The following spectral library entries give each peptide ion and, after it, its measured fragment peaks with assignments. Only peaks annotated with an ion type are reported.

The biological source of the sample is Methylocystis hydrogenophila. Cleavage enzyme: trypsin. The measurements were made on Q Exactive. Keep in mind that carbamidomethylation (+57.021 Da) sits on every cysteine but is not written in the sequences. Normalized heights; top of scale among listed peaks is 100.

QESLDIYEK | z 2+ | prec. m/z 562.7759
(84.045 25%) (immonium E-H2O)
(84.081 19%) (immonium K-NH3)
(86.097 100%) (immonium L/I)
(101.071 13%) (a_1)
(102.055 12%) (immonium E)
(129.102 30%) (y_1-H2O)
(130.086 20%) (y_1-NH3)
(136.076 28%) (immonium Y)
(147.113 42%) (y_1)
(173.128 24%) (int. SL-CO)
(201.123 22%) (int. SL)
(230.113 16%) (a_2)
(240.098 11%) (b_2-H2O)
(241.082 17%) (b_2-NH3)
(258.109 8%) (b_2)
(258.145 21%) (y_2-H2O)
(265.118 4%) (int. YE-CO)
(276.155 24%) (y_2)
(293.113 8%) (int. YE)
(316.150 18%) (int. SLD)
(327.131 5%) (b_3-H2O)
(328.113 11%) (b_3-NH3)
(392.181 4%) (int. DIY)
(439.218 41%) (y_3)
(441.197 5%) (b_4-NH3)
(552.303 27%) (y_4)
(553.772 69%) (precursor-H2O++)
(555.241 27%) (b_5-H2O)
(556.228 14%) (b_5-NH3)
(667.329 55%) (y_5)
(780.415 12%) (y_6)
(831.389 10%) (b_7-H2O)
(867.446 36%) (y_7)
(960.428 8%) (b_8-H2O)
(996.495 5%) (y_8)
Probability: 0.99

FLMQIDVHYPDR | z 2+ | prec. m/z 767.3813
(110.072 17%) (immonium H)
(120.081 100%) (immonium F)
(136.076 14%) (immonium Y)
(175.119 40%) (y_1)
(233.165 75%) (a_2)
(261.160 77%) (b_2)
(387.198 57%) (y_3)
(520.263 14%) (b_4)
(550.262 39%) (y_4)
(563.272 16%) (y_9-NH3++)
(637.303 46%) (y_10++)
(687.318 35%) (y_5)
(786.389 42%) (y_6)
(901.417 79%) (y_7)
(1014.501 60%) (y_8)
(1142.562 35%) (y_9)
(1273.605 48%) (y_10)
Probability: 0.99

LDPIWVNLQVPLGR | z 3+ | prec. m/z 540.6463
(159.092 14%) (immonium W)
(171.113 3%) (int. LG)
(175.119 13%) (y_1)
(183.149 20%) (int. PI-CO)
(200.140 5%) (int. NL-CO)
(201.123 14%) (a_2)
(211.144 17%) (int. PI)
(214.119 2%) (int. VN)
(221.642 25%) (y_4++)
(228.135 9%) (int. NL)
(229.119 18%) (b_2)
(232.141 5%) (y_2)
(242.150 7%) (int. LQ)
(326.170 5%) (b_3)
(345.224 4%) (y_3)
(397.224 13%) (int. PIW)
(400.199 4%) (int. WVN)
(411.262 3%) (a_4)
(425.252 3%) (y_4-NH3)
(439.253 4%) (b_4)
(442.277 100%) (y_4)
(496.293 5%) (int. PIWV)
(610.333 12%) (int. PIWVN)
(625.336 4%) (b_5)
(652.383 5%) (y_6-NH3)
(669.403 24%) (y_6)
(723.417 4%) (int. PIWVNL)
(724.408 7%) (b_6)
(782.489 5%) (y_7)
(838.446 3%) (b_7)
(896.529 10%) (y_8)
(995.597 4%) (y_9)
Probability: 0.99

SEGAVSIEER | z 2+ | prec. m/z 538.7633
(84.045 6%) (immonium E-H2O)
(86.097 36%) (immonium L/I)
(102.055 11%) (immonium E)
(171.114 5%) (int. AV)
(175.119 28%) (y_1)
(189.087 76%) (a_2)
(199.072 5%) (b_2-H2O)
(217.082 59%) (b_2)
(274.103 53%) (b_3)
(304.162 11%) (y_2)
(317.145 13%) (a_4)
(327.131 9%) (b_4-H2O)
(345.141 24%) (b_4)
(433.204 9%) (y_3)
(546.289 14%) (y_4)
(633.320 88%) (y_5)
(714.382 6%) (y_6-H2O)
(732.388 54%) (y_6)
(803.427 14%) (y_7)
(860.447 100%) (y_8)
Probability: 0.99

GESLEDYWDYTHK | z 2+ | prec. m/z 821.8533
(129.102 19%) (y_1-H2O)
(130.086 15%) (y_1-NH3)
(136.076 22%) (immonium Y)
(147.113 32%) (y_1)
(159.076 30%) (a_2)
(173.128 51%) (int. SL-CO)
(187.071 68%) (b_2)
(201.124 30%) (int. SL)
(243.134 17%) (int. LE)
(256.093 59%) (b_3-H2O)
(266.162 16%) (y_2-H2O)
(274.103 78%) (b_3)
(284.171 43%) (y_2)
(330.165 8%) (int. ESL)
(358.160 10%) (int. LED)
(359.192 16%) (a_4)
(369.177 24%) (b_4-H2O)
(385.219 32%) (y_3)
(387.188 8%) (b_4)
(445.191 16%) (int. SLED)
(548.284 35%) (y_4)
(619.759 10%) (y_9-H2O++)
(628.762 8%) (y_9++)
(663.310 45%) (y_5)
(685.303 11%) (y_10++)
(728.821 13%) (y_11++)
(729.322 14%) (y_11++ isotope)
(831.377 8%) (y_6-H2O)
(849.388 72%) (y_6)
(1012.451 56%) (y_7)
(1109.466 12%) (y_8-H2O)
(1110.445 8%) (y_8-NH3)
(1127.479 95%) (y_8)
(1238.511 26%) (y_9-H2O)
(1256.519 100%) (y_9)
(1369.609 20%) (y_10)
(1456.634 20%) (y_11)
Probability: 0.99

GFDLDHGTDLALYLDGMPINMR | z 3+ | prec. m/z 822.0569
(175.119 18%) (y_1)
(249.160 28%) (int. LY-CO)
(277.155 19%) (int. LY)
(286.141 11%) (int. LDG)
(306.159 64%) (y_2)
(315.673 10%) (y_5++)
(392.184 12%) (int. YLD)
(571.763 10%) (b_11++)
(628.307 12%) (b_12++)
(630.339 100%) (y_5)
(761.389 26%) (y_6)
(818.401 69%) (y_7)
(933.428 73%) (y_8)
(958.391 22%) (b_9)
(1046.516 37%) (y_9)
(1071.480 21%) (b_10)
(1124.521 8%) (b_11-H2O)
(1142.518 86%) (b_11)
(1209.582 17%) (y_10)
(1237.586 9%) (b_12-H2O)
(1255.601 89%) (b_12)
(1418.663 28%) (b_13)
Probability: 0.99